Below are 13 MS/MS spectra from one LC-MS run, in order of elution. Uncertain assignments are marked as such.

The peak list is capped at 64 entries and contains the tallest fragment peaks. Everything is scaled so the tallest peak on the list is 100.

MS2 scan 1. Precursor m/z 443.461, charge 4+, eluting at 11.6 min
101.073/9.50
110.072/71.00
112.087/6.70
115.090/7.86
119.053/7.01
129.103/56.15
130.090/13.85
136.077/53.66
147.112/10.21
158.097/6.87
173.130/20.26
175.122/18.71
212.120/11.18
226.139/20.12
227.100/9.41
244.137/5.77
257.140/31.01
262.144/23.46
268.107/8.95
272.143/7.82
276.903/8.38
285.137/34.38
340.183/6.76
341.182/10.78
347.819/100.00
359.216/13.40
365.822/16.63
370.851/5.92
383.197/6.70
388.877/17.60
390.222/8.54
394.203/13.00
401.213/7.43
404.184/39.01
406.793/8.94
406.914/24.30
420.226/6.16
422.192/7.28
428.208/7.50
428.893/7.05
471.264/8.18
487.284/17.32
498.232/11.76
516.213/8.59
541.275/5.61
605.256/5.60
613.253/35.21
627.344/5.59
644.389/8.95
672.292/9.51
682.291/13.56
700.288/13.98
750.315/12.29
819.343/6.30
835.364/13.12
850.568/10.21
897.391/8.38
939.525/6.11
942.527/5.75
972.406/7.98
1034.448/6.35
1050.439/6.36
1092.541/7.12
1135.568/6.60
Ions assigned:
  110.072 immonium H
  112.087 immonium R-NH3
  129.103 y1-H2O
  136.077 immonium Y
  147.112 y1
  257.140 a2
  262.144 y2
  285.137 b2
  341.182 int. PKD
  394.203 a3
  404.184 b3-H2O
  422.192 b3
  487.284 y4
  498.232 int. PERD
  613.253 int. PERDD
  682.291 b11-H2O 2+
  700.288 int. PERDDS
  1034.448 b8
Top hit: HFHPERDDSYPKDK
Estimated probability: 90%
Lower-ranked matches: none in contention
Matched intensity: 46%
Bonds covered: 6 of 13
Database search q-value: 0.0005
Precursor neutral mass: 1769.815 Da

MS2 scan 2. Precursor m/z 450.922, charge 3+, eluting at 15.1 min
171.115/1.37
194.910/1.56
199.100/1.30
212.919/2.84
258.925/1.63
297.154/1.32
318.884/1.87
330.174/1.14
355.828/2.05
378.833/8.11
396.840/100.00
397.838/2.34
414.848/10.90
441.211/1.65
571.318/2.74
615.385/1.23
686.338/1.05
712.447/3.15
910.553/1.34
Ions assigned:
  171.115 a2
  441.211 b4
  615.385 y5
  712.447 y6
  910.553 y8
Top hit: PTNQPTPAQIKR
Estimated probability: 90%
Lower-ranked matches: none in contention
Matched intensity: 6%
Bonds covered: 3 of 11
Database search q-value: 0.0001
Precursor neutral mass: 1349.744 Da

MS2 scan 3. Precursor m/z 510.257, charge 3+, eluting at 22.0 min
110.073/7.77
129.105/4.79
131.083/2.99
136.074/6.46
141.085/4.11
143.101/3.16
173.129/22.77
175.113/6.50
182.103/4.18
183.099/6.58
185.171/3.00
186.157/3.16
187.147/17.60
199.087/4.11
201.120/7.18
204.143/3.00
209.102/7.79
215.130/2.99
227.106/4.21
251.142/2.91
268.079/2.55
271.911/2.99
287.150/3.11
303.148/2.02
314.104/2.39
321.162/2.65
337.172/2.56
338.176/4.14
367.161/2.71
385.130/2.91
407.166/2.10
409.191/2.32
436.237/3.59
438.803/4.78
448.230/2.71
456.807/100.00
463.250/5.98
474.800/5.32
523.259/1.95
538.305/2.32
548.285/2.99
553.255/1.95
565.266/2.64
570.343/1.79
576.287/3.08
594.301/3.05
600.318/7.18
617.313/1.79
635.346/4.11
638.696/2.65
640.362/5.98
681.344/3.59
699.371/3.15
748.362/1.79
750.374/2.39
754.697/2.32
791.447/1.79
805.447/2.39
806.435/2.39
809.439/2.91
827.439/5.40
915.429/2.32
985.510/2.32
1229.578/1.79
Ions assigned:
  110.073 immonium H
  173.129 a2
  201.120 b2
  463.250 y5
  600.318 y6
  699.371 y7
  809.439 y9-H2O
  827.439 y9
  985.510 y11
  1229.578 y13
Top hit: VTVEDSAGAVHASTGK
Estimated probability: 90%
Lower-ranked matches: none in contention
Matched intensity: 19%
Bonds covered: 7 of 15
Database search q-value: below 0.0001
Precursor neutral mass: 1527.749 Da

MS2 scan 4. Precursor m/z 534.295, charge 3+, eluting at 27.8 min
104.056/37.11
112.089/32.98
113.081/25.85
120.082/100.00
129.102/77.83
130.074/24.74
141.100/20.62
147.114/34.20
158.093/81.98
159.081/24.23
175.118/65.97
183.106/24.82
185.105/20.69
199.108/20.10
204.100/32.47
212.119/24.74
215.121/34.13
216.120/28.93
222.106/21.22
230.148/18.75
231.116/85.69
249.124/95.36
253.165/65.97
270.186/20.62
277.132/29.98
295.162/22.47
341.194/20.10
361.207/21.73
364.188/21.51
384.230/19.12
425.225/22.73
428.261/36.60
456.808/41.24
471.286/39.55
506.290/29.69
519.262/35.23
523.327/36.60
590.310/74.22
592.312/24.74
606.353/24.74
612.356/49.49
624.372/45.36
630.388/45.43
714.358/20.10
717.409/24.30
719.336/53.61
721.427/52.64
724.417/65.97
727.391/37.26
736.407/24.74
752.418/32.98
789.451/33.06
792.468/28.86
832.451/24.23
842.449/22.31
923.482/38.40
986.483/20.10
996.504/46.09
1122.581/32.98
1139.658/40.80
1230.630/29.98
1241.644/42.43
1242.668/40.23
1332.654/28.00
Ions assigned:
  158.093 y1-NH3
  175.118 y1
  253.165 b2-NH3
  428.261 b4
  506.290 b9 2+
  519.262 y5
  590.310 y6
  752.418 b7-NH3
  1122.581 b11-NH3
  1230.630 y12
Top hit: LRTGANRLEAGMVGR
Estimated probability: 90%
Lower-ranked matches: none in contention
Matched intensity: 20%
Bonds covered: 5 of 14
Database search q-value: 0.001
Precursor neutral mass: 1599.863 Da

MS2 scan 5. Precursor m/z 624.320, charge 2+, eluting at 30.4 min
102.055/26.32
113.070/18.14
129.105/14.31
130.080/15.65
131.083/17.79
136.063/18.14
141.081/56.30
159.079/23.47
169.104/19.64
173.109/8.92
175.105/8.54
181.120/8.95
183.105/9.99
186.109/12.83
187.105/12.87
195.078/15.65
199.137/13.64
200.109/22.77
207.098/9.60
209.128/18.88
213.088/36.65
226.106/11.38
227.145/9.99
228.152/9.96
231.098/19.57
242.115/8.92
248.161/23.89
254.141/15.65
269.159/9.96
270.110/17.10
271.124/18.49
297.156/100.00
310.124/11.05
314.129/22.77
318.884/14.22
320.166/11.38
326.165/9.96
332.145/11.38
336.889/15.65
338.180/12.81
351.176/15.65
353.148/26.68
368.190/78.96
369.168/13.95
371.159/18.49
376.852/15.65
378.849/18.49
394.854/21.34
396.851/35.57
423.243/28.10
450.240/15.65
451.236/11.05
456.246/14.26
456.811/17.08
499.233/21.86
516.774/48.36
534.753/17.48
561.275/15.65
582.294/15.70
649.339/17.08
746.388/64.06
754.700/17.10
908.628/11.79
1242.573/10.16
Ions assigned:
  102.055 immonium E
  129.105 y1-H2O
  131.083 a2
  159.079 b2
  248.161 y2
  270.110 b3-H2O
  371.159 b4-H2O
  450.240 y4
  561.275 y5-NH3
  649.339 y6
  746.388 y7
Top hit: GTETLPAQAMTK
Estimated probability: 90%
Lower-ranked matches: none in contention
Matched intensity: 19%
Bonds covered: 5 of 11
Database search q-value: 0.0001
Precursor neutral mass: 1246.625 Da

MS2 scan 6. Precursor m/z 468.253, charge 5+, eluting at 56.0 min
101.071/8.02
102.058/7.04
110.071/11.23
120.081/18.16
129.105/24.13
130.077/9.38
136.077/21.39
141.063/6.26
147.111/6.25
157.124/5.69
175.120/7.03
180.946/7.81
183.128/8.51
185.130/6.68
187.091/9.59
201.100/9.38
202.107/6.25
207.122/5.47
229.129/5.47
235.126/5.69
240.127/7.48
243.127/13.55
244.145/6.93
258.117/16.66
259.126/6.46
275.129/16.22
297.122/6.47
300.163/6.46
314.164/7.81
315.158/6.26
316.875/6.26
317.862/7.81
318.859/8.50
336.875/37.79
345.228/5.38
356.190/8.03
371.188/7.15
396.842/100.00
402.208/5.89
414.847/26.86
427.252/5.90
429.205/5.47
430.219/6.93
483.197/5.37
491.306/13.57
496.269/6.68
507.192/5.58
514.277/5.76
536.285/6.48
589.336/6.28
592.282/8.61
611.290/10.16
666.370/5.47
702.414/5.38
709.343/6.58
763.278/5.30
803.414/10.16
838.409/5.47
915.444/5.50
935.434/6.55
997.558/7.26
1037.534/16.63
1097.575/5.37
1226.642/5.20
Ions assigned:
  110.071 immonium H
  120.081 immonium F
  136.077 immonium Y
  175.120 y1
  229.129 y2-NH3
  314.164 y8 3+
  402.208 y7 2+
  666.370 y6
  803.414 y7
  1037.534 y9
Top hit: ADLVFDTPITVKPHHTVGYAR
Estimated probability: 90%
Lower-ranked matches: none in contention
Matched intensity: 16%
Bonds covered: 5 of 20
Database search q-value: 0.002
Precursor neutral mass: 2336.229 Da

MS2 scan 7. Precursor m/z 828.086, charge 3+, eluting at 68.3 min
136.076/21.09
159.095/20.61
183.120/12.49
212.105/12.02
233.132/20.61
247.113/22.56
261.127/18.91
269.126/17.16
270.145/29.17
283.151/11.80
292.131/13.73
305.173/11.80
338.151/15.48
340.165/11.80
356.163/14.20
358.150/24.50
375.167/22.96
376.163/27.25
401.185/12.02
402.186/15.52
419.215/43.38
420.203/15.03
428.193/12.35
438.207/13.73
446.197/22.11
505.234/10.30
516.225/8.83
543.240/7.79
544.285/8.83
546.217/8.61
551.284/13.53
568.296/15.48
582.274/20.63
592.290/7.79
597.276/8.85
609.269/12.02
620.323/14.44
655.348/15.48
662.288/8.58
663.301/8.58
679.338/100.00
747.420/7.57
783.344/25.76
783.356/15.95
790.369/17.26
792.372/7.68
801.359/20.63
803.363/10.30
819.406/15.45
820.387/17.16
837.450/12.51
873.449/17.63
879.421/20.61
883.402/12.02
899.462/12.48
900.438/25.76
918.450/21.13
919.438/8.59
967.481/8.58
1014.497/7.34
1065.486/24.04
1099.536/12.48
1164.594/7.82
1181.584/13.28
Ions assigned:
  136.076 immonium Y
  269.126 int. PNG
  270.145 int. TAP
  292.131 b2
  340.165 int. APNG
  375.167 b3-H2O
  446.197 b4-H2O
  679.338 y6
  790.369 y7-H2O
  801.359 b8-H2O
  879.421 y8
  900.438 b9-H2O
  918.450 b9
  1014.497 b10-NH3
  1164.594 y11
Top hit: QYTAPNGSVISVTVVSAEPYNSAK
Estimated probability: 60%
Lower-ranked matches: none in contention
Precursor neutral mass: 2481.236 Da

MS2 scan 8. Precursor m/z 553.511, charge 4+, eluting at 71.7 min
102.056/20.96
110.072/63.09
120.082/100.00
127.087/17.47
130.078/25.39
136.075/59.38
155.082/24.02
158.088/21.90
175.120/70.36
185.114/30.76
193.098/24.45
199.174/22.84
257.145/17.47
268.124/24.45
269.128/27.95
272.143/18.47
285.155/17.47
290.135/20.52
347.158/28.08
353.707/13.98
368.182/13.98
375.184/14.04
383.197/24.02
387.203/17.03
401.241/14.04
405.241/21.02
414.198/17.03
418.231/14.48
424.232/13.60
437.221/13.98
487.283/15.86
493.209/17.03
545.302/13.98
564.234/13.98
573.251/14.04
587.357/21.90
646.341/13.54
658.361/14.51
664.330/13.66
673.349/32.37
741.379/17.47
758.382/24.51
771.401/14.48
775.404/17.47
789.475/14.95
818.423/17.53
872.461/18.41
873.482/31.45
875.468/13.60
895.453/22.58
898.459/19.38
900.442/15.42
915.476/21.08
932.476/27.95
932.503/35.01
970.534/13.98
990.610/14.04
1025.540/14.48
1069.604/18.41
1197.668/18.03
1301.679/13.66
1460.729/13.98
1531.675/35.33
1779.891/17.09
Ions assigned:
  102.056 immonium E
  110.072 immonium H
  120.082 immonium F
  136.075 immonium Y
  175.120 y1
  269.128 b4
  272.143 y2-H2O
  353.707 y5 2+
  418.231 y6 2+
  437.221 y3
  664.330 y10-H2O 2+
  673.349 y10 2+
  818.423 y6-NH3
  915.476 y7-NH3
  932.503 y7
  1460.729 y11
  1779.891 y14
Top hit: GGPGYTFADEFHPELRFDR
Estimated probability: 90%
Lower-ranked matches: none in contention
Matched intensity: 38%
Bonds covered: 9 of 18
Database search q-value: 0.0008
Precursor neutral mass: 2210.015 Da

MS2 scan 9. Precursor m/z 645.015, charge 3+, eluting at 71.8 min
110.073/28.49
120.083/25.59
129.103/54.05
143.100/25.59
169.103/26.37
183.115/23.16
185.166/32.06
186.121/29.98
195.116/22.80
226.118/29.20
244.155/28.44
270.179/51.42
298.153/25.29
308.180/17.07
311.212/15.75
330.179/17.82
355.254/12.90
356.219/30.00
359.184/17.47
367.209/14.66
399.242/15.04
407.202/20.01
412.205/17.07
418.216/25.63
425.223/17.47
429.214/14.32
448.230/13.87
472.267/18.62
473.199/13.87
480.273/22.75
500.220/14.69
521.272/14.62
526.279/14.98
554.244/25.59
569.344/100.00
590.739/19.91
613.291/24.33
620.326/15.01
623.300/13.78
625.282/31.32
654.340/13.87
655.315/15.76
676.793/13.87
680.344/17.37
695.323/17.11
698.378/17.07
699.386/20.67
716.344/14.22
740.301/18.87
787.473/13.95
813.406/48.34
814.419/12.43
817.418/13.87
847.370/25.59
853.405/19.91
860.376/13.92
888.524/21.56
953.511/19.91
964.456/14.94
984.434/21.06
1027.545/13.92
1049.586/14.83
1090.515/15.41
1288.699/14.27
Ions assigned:
  185.166 a2
  270.179 b3
  407.202 y7 2+
  569.344 y5
  698.378 y6
  813.406 y7
Top hit: VLGLPPTEEALDEPVTPR
Estimated probability: 60%
Lower-ranked matches: none in contention
Precursor neutral mass: 1932.023 Da

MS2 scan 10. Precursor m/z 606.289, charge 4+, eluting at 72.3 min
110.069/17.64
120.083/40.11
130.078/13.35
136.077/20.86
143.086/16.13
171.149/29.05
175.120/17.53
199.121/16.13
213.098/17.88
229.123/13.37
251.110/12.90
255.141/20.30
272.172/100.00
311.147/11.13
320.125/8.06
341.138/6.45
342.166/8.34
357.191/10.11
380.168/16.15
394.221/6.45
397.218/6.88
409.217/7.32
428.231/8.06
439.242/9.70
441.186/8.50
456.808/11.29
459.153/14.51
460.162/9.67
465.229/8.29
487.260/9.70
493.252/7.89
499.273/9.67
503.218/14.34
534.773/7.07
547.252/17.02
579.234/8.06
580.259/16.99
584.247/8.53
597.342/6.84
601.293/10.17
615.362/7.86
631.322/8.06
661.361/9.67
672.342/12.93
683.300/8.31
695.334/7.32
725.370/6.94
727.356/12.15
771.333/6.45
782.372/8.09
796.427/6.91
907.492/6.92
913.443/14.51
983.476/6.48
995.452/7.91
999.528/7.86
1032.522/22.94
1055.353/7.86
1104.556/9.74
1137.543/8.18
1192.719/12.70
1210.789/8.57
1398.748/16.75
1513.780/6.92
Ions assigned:
  136.077 immonium Y
  175.120 y1
  255.141 y2-NH3
  272.172 y2
  320.125 b3-H2O
  459.153 int. PDMD
  487.260 y4
  672.342 y6
  1398.748 y12
  1513.780 y13
Top hit: YSSPDMDLDSLQRELANQSPR
Estimated probability: 90%
Lower-ranked matches: none in contention
Matched intensity: 27%
Bonds covered: 6 of 20
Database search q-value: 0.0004
Precursor neutral mass: 2421.127 Da

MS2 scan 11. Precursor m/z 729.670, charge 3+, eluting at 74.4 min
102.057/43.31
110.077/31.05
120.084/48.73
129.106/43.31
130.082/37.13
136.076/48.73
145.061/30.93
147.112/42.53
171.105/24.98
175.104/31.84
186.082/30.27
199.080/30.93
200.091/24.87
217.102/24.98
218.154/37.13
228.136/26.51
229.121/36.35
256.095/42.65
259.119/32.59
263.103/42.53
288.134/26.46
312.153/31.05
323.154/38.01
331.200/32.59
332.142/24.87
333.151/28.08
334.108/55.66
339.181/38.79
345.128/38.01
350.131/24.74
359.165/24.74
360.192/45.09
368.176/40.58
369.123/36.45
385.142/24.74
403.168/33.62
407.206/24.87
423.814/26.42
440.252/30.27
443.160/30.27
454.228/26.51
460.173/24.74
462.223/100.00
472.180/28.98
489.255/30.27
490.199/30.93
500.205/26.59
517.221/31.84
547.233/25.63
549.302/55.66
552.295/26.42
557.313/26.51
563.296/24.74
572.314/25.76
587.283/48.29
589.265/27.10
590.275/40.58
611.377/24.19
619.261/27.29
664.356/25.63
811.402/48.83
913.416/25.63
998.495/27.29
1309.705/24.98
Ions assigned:
  147.112 y1
  218.154 y2
  334.108 b3
  472.180 b5-H2O
  490.199 b5
  549.302 y5
  589.265 b6
  811.402 y7
Top hit: MDSGVVEGSEISGQFDSMLAK
Estimated probability: 90%
Lower-ranked matches: none in contention
Matched intensity: 15%
Bonds covered: 7 of 20
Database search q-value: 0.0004
Precursor neutral mass: 2185.988 Da

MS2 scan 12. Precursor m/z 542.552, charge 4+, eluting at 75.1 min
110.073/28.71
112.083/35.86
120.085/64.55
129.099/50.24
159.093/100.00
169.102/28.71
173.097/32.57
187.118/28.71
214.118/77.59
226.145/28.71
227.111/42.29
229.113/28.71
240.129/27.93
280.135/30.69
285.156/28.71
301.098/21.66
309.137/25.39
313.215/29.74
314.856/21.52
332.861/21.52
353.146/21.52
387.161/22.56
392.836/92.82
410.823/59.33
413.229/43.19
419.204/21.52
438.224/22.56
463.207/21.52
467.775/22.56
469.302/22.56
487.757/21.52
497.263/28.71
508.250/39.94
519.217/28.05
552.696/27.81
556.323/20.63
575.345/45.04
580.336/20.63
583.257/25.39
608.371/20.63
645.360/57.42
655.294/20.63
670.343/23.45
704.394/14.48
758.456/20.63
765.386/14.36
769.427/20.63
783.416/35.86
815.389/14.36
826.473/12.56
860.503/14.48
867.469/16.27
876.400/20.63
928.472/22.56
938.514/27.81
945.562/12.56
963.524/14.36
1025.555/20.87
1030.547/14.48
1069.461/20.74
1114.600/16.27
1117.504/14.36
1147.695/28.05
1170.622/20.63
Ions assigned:
  159.093 immonium W
  214.118 b2
  556.323 y5-H2O
  645.360 y6
  758.456 y7
  867.469 b17-H2O 2+
  1025.555 y19-H2O 2+
  1170.622 y10
Top hit: VNIGTAALEKPEWIASAIQR
Estimated probability: 60%
Lower-ranked matches: none in contention
Precursor neutral mass: 2166.179 Da

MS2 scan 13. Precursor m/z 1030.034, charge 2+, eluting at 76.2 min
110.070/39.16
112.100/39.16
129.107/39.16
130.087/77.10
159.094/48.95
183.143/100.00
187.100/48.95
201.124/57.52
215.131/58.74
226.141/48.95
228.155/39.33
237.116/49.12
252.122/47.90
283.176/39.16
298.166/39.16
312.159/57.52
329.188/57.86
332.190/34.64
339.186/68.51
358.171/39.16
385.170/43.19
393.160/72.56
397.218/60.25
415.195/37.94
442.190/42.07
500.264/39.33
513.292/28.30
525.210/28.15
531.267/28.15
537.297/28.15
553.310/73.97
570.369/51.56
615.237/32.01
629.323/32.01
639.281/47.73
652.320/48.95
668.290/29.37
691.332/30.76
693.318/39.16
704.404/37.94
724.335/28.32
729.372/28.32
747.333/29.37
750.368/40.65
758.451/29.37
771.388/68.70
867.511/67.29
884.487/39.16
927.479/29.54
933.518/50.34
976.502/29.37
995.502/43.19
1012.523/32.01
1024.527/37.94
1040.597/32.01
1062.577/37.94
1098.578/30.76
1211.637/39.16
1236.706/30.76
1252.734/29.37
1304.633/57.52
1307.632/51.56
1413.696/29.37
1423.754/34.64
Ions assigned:
  110.070 immonium H
  159.094 immonium W
  329.188 y3
  652.320 y5
  933.518 y8
  1304.633 y12
Top hit: AAGVTLELANADALPWHPGR
Estimated probability: 60%
Lower-ranked matches: none in contention
Precursor neutral mass: 2058.053 Da

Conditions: Organism of origin: Corynebacterium glutamicum ATCC 13032. The study examines how the soil bacterium Corynebacterium glutamicum adjusts its proteome to iron limitation during growth in glucose minimal medium. Wild-type cells were grown with regular (36 µM) or low (1 µM) iron in biological triplicates, with technical replicates, and harvested in late exponential phase. They were analysed by shotgun nanoLC-MS/MS and SWATH-MS quantification. Cells disrupted by bead beating; soluble proteins digested in solution with trypsin; ultrafiltered through a 10 kDa filter; nanoLC-MS/MS shotgun (DDA) and SWATH-MS on a TripleTOF 6600. The protease here was trypsin. Data acquired on TripleTOF 6600.